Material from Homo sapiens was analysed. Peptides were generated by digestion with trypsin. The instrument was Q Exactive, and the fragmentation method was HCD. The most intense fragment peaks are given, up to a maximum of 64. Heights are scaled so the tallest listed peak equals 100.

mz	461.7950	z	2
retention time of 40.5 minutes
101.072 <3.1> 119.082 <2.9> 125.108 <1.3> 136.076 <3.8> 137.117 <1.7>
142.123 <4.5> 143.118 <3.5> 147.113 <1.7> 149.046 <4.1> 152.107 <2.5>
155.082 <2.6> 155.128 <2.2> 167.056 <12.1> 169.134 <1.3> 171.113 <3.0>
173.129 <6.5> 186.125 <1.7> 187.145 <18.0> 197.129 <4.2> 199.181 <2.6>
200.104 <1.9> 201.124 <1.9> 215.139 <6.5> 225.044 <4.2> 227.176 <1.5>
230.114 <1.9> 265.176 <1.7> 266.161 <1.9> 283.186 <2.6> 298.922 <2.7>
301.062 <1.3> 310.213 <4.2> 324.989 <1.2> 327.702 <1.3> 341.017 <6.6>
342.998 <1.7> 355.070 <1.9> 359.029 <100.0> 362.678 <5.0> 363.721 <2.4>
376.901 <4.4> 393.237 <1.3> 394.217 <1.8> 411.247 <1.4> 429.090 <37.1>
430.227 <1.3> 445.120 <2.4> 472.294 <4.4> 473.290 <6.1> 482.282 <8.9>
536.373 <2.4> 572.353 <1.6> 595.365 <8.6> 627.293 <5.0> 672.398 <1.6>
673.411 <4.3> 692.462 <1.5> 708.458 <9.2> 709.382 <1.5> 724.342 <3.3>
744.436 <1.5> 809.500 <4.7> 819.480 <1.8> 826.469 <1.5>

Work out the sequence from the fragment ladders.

Precursor at m/z 461.7950 and 2+, hence neutral mass 921.575 Da.

Beginning at water plus a proton (19.018), read the y ions from the C-terminus:
y1 155.128: +136.110 = K(+8.01)
y2 283.186: +128.058 = Q
y3 411.247: +128.061 = Q
y4 482.282: +71.035 = A
y5 595.365: +113.083 = L/I
y6 708.458: +113.093 = L/I
y7 809.500: +101.042 = T
Taking the last y ion from MH+ leaves 113.08 = L/I

Peptide match LTLLAQQK[Label:13C(6)15N(2)]; calc. mass 921.574 Da. The steps do not tell L from I, so the letters chosen there are not shown by the ladders.

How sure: near certain
Peak annotations: Imm-Q (101.072), y1-H2O (137.117), y1 (155.128), a2 (187.145), b2-H2O (197.129), b2 (215.139), y2-H2O (265.176), y2-NH3 (266.161), y2 (283.186), b3-H2O (310.213), y3-H2O (393.237), y3-NH3 (394.217), y3 (411.247), y4 (482.282), y5 (595.365), y6 (708.458), y7 (809.500)